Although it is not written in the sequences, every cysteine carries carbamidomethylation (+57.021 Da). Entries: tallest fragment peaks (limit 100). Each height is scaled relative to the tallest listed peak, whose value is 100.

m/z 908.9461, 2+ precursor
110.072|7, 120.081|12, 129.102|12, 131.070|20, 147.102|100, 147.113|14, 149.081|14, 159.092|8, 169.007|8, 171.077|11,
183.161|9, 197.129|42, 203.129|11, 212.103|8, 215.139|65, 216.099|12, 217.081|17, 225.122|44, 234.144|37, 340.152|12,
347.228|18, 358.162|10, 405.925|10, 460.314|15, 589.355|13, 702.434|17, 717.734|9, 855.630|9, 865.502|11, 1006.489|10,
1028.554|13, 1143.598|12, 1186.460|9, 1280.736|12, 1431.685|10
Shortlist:
1) ELDTNTDYYLELLSK (prob. 0.99)
Chemical formula: C81H125N17O30; Mass error: -0.1 ppm; Matched intensity: 50%; Bond coverage: 10 of 14; Residues whose order the peaks leave open: E1-D3, T4-T6
Labelled peaks:
215.139  a2
225.122  b2-18
234.144  y2
347.228  y3
217.081  DT internal
702.434  y6
460.314  y4
147.113  y1
1028.554  y8
589.355  y5
129.102  y1-18
216.099  TN internal
340.152  b3-18
1143.598  y9
865.502  y7
358.162  b3

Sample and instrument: Organism: Oryza sativa. The sample: material: etiolated seedlings; treatment: ethylene; dose: 10 μL/L; time: 8 h ethylene, 2-day-old seedlings; extract: GFP-Trap immunoprecipitation. Proteins were proteolysed with trypsin. Mass spectrometer used: Q Exactive.